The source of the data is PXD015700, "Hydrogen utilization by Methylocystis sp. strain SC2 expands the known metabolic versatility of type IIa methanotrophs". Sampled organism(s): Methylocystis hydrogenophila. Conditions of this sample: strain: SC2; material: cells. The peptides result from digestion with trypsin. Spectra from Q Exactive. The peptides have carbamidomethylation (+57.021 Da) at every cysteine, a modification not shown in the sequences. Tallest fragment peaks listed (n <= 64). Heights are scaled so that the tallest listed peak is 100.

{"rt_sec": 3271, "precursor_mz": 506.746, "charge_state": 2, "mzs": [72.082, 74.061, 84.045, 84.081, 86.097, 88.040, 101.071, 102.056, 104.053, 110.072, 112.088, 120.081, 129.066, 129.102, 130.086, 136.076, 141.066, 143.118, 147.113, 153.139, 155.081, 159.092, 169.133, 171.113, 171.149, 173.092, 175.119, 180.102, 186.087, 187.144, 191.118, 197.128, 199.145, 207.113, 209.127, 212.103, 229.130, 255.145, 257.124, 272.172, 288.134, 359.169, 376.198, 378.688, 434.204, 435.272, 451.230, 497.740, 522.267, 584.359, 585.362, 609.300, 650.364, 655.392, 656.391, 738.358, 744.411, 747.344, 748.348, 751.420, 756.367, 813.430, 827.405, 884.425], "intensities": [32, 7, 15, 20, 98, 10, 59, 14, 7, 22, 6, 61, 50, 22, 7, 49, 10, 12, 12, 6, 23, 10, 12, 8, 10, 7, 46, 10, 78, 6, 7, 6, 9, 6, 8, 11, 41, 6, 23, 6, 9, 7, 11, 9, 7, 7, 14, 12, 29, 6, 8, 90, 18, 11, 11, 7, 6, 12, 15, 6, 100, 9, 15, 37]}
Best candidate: GAGAFSAFER (confidence 0.99)
PTMs: none
Intensity explained: 55%
Source protein: Lipoprotein-releasing ABC transporter permease subunit (F7D13_03385, A0ABX6EGR1)
Identified fragments: 175.119 = y1 | 451.230 = y3 | 522.267 = y4 | 609.300 = y5 | 756.367 = y6 | 378.688 = y6(2+) | 827.405 = y7 | 884.425 = y8 | 129.066 = b2 | 186.087 = b3 | 257.124 = b4 | 434.204 = y3-NH3 | 738.358 = y6-H2O | 101.071 = a2 | 229.130 = a4 | 497.740 = p-H2O(2+) | 84.045 = imm(E-H2O) | 102.056 = imm(E) | 112.088 = imm(R-NH3) | 120.081 = imm(F)